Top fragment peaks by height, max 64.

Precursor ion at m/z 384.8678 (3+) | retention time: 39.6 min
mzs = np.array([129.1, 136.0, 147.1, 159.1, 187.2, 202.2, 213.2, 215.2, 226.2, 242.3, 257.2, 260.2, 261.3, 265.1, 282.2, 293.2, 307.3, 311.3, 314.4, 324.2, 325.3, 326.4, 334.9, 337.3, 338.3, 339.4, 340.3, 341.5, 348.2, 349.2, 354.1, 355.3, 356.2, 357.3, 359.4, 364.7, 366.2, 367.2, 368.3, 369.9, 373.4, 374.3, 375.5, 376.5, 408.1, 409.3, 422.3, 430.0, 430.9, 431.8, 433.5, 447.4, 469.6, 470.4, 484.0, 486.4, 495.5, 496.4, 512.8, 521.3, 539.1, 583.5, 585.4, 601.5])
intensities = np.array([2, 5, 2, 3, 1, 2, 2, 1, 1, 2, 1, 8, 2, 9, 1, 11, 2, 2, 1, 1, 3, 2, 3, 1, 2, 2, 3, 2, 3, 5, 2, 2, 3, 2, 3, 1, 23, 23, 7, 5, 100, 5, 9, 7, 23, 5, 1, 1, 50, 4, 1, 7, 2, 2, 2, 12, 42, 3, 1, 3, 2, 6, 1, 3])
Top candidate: YEDLRSELK (confidence 0.99)
Mods: none
Chemical formula: C50H81N13O18
Calculated mass: 1151.5823 Da
Share of listed intensity explained: 61%
Bond coverage: 6 of 8
Measured neutral mass: 1151.582 Da
Peaks accounted for: {"y(2)": 260.2, "y(6)^2+": 373.4, "y(7)^2+": 430.9, "y(8)^2+": 495.5, "b(2)": 293.2, "b(3)": 408.1, "b(4)": 521.3, "b(5)^2+": 339.4, "b(7)^2+": 447.4, "y(1)-H2O": 129.1, "y(8)-H2O^2+": 486.4, "a(2)": 265.1, "b(3) isotope": 409.3}

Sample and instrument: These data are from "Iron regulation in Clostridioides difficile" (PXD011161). Sampled organism(s): Clostridioides difficile 050-P50-2011. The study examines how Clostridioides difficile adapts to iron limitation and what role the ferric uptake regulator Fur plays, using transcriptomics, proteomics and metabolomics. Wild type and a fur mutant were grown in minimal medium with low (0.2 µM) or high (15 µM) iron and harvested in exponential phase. Conditions of this sample: material: cells (cytoplasmic proteome); genotype: wild type; treatment: low iron; dose: 0.2 µM iron; time: exponential growth phase; medium: Clostridium difficile minimal medium (CDMM). The sample was digested using trypsin. Recorded with CID fragmentation (instrument: LTQ Orbitrap Elite). MS2 resolution: low (0.5 m/z tolerance).